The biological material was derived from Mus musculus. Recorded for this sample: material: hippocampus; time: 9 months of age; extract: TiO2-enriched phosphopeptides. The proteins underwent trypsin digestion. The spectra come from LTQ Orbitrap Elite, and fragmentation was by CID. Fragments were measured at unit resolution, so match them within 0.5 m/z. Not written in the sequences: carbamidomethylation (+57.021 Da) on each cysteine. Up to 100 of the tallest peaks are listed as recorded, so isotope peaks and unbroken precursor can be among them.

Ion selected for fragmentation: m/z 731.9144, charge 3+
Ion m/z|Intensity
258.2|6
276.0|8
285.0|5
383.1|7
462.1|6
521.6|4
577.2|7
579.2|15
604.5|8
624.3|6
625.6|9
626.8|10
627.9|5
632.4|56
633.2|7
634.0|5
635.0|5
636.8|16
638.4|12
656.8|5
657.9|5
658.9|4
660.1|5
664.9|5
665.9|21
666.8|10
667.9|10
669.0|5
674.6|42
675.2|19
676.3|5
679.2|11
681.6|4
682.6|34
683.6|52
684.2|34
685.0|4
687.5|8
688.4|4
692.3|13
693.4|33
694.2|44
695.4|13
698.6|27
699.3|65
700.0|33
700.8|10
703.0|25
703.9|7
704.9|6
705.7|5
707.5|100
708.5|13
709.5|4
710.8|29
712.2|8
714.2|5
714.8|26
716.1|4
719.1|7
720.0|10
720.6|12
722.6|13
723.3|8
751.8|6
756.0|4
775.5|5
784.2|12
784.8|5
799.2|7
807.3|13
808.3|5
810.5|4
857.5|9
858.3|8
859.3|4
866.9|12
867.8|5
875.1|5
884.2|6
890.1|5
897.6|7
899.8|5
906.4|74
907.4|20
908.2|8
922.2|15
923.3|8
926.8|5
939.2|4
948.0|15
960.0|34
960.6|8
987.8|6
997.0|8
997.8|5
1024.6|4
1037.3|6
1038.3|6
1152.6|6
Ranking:
- SNT[Phospho]PM[Oxidation]GDKDDDDDDDADEK: 85%
- S[Phospho]NTPM[Oxidation]GDKDDDDDDDADEK: 10%
Molecular formula: C79H121N22O47PS; Theoretical neutral mass: 2192.7213 Da; Error: +0.0 ppm; Source protein: E3 ubiquitin-protein ligase UBR4 (Ubr4, A2AN08); Location: 2719-2737; Stretches of unproven order: S1-N2, P4-M5, K8-D10, A16-D17, E18-K19
Ions assigned (top candidate): 258.2: y2-H2O, 276.0: y2, 383.1: b3, 577.2: y5, 579.2: b10^2+, 632.4: y17-H3PO4^3+, 636.8: b11^2+, 675.2: y6-NH3, 676.3: y6-NH3 iso1, 684.2: b6, 692.3: y6, 694.2: b12^2+, 698.6: y12^2+, 699.3: prec-H3PO4^3+, 703.0: b13-H3PO4^2+ or y18^3+, 751.8: b13^2+, 756.0: y13^2+, 784.2: y14^2+, 799.2: b7, 807.3: y7, 808.3: y7 iso1, 866.9: b15^2+, 906.4: y16^2+, 922.2: y8, 923.3: y8 iso1, 948.0: y17-H3PO4^2+, 960.0: b17^2+, 997.0: y17^2+, 1037.3: y9